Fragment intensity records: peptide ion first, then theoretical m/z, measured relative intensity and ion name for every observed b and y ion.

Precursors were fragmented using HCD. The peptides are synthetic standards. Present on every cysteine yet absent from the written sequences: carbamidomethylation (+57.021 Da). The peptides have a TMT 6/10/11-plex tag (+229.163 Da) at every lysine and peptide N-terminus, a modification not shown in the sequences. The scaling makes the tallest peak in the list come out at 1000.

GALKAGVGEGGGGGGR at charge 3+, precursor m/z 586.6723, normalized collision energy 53
175.119|500 y1
202.106|70 y5++
232.140|90 y2
287.192|690 b1
289.162|70 y3
346.183|100 y4
358.229|1000 b2
403.205|100 y5
414.789|210 b4++
450.308|90 b5++
460.226|90 y6
471.313|330 b3
478.818|380 b6++
517.248|450 y7
528.352|90 b7++
556.863|100 b8++
621.385|30 b9++
646.290|40 y8
649.895|20 b10++
703.312|120 y9
802.380|50 y10
859.402|80 y11
930.439|100 y12

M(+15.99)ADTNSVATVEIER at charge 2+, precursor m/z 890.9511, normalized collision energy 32
175.119|1000 y1
304.162|80 y2
377.206|220 b1
417.246|400 y3
448.243|70 b2
546.288|110 y4
609.820|30 y11++
645.357|70 y5
664.317|30 b4
746.404|110 y6
817.441|320 y7
865.392|90 b6
916.510|110 y8
964.461|60 b7
1003.542|140 y9
1035.498|60 b8
1117.585|210 y10
1136.546|40 b9
1218.632|600 y11
1235.614|20 b10
1333.659|160 y12
1364.656|40 b11
1404.697|270 y13
1606.783|40 b13

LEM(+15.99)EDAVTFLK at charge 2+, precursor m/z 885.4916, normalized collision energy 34
343.254|606 b1
376.276|1000 y1
472.297|724 b2
489.360|479 y2
619.332|53 b3
636.428|479 y3
737.476|724 y4
748.375|43 b4
836.544|223 y5
863.402|192 b5
907.581|532 y6
934.439|138 b6
1022.608|202 y7
1033.507|106 b7
1134.555|64 b8
1151.651|160 y8
1281.623|32 b9
1394.708|43 b10
1427.729|21 y10